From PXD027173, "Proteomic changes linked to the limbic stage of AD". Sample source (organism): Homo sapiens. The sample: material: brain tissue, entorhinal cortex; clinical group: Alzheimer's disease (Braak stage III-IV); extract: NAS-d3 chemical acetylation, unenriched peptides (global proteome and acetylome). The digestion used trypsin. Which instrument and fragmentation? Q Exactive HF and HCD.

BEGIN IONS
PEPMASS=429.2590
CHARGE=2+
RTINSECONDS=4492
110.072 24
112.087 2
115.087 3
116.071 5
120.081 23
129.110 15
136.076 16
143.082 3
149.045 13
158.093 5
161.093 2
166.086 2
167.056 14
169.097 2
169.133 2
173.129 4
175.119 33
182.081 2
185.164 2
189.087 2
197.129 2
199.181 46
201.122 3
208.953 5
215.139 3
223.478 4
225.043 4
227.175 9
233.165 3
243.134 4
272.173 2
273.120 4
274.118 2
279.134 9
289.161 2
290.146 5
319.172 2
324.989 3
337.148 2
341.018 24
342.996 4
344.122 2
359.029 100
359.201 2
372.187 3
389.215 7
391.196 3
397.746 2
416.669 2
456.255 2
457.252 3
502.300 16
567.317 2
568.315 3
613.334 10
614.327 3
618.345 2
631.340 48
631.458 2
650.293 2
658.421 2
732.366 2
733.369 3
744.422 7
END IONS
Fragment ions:
175.119 y1
290.146 y2
389.215 y3
502.300 y4
631.340 y5
744.422 y6
227.175 b2
158.093 y1-NH3
273.120 y2-NH3
372.187 y3-NH3
613.334 y5-H2O
199.181 a2
112.087 immonium R-NH3
First choice: LIELVDR
Conf.: 99%
Mods: none
Chemical formula: C38H68N10O12
Mass error: +1.9 ppm
Share of listed intensity explained: 36%
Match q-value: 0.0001
Species: Homo sapiens
Measured neutral mass: 856.503 Da